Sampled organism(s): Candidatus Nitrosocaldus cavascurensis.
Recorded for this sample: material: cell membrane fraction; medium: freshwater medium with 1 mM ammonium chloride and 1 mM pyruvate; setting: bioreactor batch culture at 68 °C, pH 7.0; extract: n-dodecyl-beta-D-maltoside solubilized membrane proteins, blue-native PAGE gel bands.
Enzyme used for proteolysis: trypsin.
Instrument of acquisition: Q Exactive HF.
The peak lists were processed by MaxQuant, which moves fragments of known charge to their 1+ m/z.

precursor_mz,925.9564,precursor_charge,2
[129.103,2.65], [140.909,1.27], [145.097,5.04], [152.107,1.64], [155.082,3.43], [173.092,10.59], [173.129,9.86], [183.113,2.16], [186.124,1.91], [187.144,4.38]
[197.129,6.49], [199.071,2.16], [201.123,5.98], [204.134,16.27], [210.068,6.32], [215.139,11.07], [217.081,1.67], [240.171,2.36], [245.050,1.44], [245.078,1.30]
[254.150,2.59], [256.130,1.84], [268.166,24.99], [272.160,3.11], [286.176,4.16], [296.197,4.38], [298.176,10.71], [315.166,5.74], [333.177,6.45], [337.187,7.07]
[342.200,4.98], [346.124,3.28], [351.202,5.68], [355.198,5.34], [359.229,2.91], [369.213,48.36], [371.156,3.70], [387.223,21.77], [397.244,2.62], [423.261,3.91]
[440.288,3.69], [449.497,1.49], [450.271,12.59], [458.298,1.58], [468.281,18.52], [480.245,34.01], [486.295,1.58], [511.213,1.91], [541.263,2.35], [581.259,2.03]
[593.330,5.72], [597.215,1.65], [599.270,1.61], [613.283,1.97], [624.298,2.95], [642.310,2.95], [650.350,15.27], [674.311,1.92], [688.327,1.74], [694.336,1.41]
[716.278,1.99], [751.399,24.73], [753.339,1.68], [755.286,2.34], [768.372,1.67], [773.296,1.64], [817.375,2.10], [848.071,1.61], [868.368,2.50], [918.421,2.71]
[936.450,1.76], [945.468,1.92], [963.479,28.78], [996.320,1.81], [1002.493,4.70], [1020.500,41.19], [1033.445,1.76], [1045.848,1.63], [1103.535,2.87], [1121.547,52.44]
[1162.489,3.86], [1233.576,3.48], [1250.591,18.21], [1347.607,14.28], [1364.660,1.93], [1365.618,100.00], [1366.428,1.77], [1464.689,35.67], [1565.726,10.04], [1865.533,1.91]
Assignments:
129.103,y1-H2O
145.097,a2
155.082,b2-H2O
173.092,b2
173.129,int TV-CO
183.113,int TV-H2O
186.124,y2-H2O
187.144,int TL-CO
197.129,int TL-H2O
199.071,int DT-H2O
201.123,int TV
204.134,y2
215.139,int TL
217.081,int DT
245.078,int N[+0.9840]E
254.150,int TGI-H2O
256.130,int TGP
268.166,b3-H2O
272.160,int TGI
286.176,b3
315.166,y3-H2O
333.177,y3
346.124,int N[+0.9840]ET
359.229,a4
369.213,b4-H2O
371.156,int TGPD
387.223,b4
458.298,a5
468.281,b5-H2O
480.245,y4
486.295,b5
593.330,y5
650.350,y6
674.311,y13-H2O++
751.399,y7
945.468,y9-H2O
963.479,y9
1002.493,y10-H2O
1020.500,y10
1103.535,y11-H2O
1121.547,y11
1250.591,y12
1347.607,y13-H2O
1365.618,y13
1464.689,y14
1565.726,y15
Proposed peptide: ATLTVN[+0.9840]ETGPDTGIFEGK (0.99)
Elemental formula: C80H127N19O31
Calculated mass: 1849.8945 Da
Precursor error: +2.0 ppm
Intensity explained: 82%
Neutral mass: 1849.898 Da
Order not fixed by the main ion series: A1-T2, P10-D11, G17-K18